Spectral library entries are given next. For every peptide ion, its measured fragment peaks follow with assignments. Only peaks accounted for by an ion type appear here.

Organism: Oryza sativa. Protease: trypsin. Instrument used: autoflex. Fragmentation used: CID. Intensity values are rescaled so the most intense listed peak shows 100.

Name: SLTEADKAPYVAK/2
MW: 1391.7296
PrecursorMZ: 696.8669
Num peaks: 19
218.148 2 y2
284.154 1 b3-H2O
302.170 4 b3
481.767 1 y9^2
537.286 1 y10-H2O^2
577.328 2 y5
648.364 6 y6
687.871 2 prec-H2O^2
776.464 3 y7
798.385 2 b8-H2O
816.405 5 b8
891.486 3 y8
962.525 4 y9
1076.530 1 b10
1091.571 2 y10
1174.600 4 y11-H2O
1192.614 18 y11
1305.702 3 y12
1392.733 100 prec
Posterior probability: 0.99

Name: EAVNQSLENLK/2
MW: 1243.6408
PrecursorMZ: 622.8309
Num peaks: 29
260.201 5 y2
282.150 10 b3-H2O
300.156 7 b3
374.239 13 y3
396.183 4 b4-H2O
414.199 9 b4
485.270 7 y4-H2O
503.279 27 y4
524.247 20 b5-H2O
525.235 6 b5-NH3
542.260 8 b5
611.278 9 b6-H2O
613.818 14 prec-H2O^2
616.370 25 y5
629.292 4 b6
685.386 6 y6-H2O
703.398 100 y6
724.354 6 b7-H2O
814.432 27 y7-NH3
831.455 37 y7
927.478 11 y8-H2O
928.474 29 y8-NH3
945.500 100 y8
985.450 4 b9
1027.542 16 y9-NH3
1044.566 47 y9
1097.585 5 y10-H2O
1098.548 5 b10
1244.648 36 prec
Posterior probability: 0.99

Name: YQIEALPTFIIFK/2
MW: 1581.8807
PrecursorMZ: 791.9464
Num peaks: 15
264.139 9 a2
275.104 7 b2-NH3
292.133 31 b2
405.211 15 b3
407.270 11 y3
459.261 9 LPTF internal
506.260 11 a4
520.352 8 y4
534.247 33 b4
718.378 40 b6
865.520 100 y7
978.608 46 y8
1049.639 45 y9
1291.755 55 y11
1401.804 30 y12-H2O
Posterior probability: 0.99

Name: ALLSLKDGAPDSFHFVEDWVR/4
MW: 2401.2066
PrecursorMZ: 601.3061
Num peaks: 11
544.266 21 y8^2
661.321 12 y10^2
798.475 29 b8
888.898 68 y15^2
1321.639 25 y10
1436.664 17 y11
1533.719 69 y12
1886.869 11 y16-H2O
2105.015 54 y18
2201.075 11 y19-NH3
2218.091 100 y19
Posterior probability: 0.99